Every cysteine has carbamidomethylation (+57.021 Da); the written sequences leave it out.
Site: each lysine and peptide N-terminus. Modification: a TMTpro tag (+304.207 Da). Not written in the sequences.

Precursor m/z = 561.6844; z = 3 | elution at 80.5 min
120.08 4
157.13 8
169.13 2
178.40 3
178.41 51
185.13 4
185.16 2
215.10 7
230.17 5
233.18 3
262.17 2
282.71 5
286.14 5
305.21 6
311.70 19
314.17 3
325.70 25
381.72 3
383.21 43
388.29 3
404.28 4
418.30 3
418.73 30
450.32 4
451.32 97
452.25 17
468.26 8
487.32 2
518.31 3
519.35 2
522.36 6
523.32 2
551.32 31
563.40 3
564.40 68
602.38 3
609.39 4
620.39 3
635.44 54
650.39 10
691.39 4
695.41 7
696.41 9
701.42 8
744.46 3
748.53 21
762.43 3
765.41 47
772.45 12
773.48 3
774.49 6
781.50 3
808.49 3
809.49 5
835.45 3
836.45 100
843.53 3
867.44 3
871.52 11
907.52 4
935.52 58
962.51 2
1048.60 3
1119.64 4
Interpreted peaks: [(157.13, "int. LA-28"), (185.13, "int. LA"), (215.10, "int. VD"), (282.71, "y2(2+)"), (286.14, "int. VDA"), (305.21, "cleaved tag"), (314.17, "int. VVD"), (451.32, "y1"), (452.25, "b1"), (487.32, "b2-64"), (523.32, "a2"), (551.32, "b2"), (564.40, "y2"), (635.44, "y3"), (650.39, "b3"), (701.42, "b4-64"), (748.53, "y4"), (765.41, "b4"), (772.45, "b5-64"), (836.45, "b5"), (871.52, "b6-64"), (907.52, "a6"), (935.52, "b6"), (1048.60, "b7"), (1119.64, "b8")]
Best candidate: M[Oxidation]VVDAVLAIK
ID confidence: 0.99
Calculated mass: 1682.0298 Da
Error: +1.0 ppm
Protein's organism: Homo sapiens
Measured neutral mass: 1682.031 Da
Cleavage: one end was not made by the enzyme
Residues whose order the peaks leave open: none

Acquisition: The material is from Homo sapiens. The sample: strain: HCT116; material: cell lysate; extract: soluble fraction after 48-58 °C heat gradient; multiplexed treatments: water control, O-acetyl-ADP-ribose, ADP-ribose, nicotinamide, NAD, AMP (1 mM each). Digestion of the proteins employed trypsin. Mass spectrometer: Orbitrap Fusion Lumos. Fragmentation method: HCD.